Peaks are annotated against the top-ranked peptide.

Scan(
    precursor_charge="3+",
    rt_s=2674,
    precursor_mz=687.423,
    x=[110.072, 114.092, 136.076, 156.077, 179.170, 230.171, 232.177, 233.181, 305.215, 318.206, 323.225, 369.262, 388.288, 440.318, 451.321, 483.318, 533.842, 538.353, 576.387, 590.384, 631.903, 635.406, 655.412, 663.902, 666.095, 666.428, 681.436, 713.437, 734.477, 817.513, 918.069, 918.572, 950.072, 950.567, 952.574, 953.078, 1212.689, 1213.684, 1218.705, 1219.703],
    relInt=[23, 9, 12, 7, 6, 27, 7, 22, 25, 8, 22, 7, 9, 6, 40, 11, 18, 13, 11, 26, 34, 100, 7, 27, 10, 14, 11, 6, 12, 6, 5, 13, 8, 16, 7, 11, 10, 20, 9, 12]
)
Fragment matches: 305.215 tag ion | 318.206 y3 2+ | 369.262 b1 2+ | 451.321 y1 | 483.318 b3 2+ | 533.842 b4 2+ | 538.353 y2 | 590.384 b5 2+ | 635.406 y3 | 663.902 b6 2+ | 666.095 parent-CH4SO 3+ | 666.428 parent-CH4SO 3+ isotope | 713.437 b7 2+ | 734.477 y4 | 817.513 y5-CH4SO
Hits:
#1 (tmtpro)-K(tmtpro)VETLM(ox)VPSK(tmtpro) - 99%
Elemental formula: C74[13C]21H165N15[15N]6O25S
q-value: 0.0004
Protein match: Kinectin (KTN1, Q86UP2)
Measured neutral mass: 2059.247 Da
Residues the ladder does not order: V2-E3

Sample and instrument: Sampled organism(s): Homo sapiens. Conditions of this sample: material: cells; health: childhood B cell precursor acute lymphoblastic leukemia; extract: soluble protein after heat treatment; fraction: 55. enzyme=trypsin. Data were collected with HCD fragmentation on Q Exactive HF.